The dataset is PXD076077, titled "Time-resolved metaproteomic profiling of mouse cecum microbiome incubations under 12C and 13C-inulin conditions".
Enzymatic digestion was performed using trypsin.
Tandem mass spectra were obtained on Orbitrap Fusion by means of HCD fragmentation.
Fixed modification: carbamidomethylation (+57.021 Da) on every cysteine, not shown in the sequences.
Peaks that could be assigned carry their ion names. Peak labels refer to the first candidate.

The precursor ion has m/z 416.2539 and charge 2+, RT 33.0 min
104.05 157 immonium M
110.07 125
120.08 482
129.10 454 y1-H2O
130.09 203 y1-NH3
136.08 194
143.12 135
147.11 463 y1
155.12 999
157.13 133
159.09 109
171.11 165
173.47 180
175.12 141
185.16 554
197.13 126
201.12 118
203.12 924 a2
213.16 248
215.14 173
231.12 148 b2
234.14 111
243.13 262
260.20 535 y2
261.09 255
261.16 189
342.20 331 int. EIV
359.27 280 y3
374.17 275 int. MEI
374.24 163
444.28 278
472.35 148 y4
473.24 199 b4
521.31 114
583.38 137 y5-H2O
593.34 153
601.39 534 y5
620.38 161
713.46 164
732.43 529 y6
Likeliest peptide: VMEIVLK
Assignment confidence: high
Modified residues: none | Mass error: -0.4 ppm | Share of listed intensity explained: 48% | Precursor neutral mass: 830.493 Da | Order not shown by the fragments: none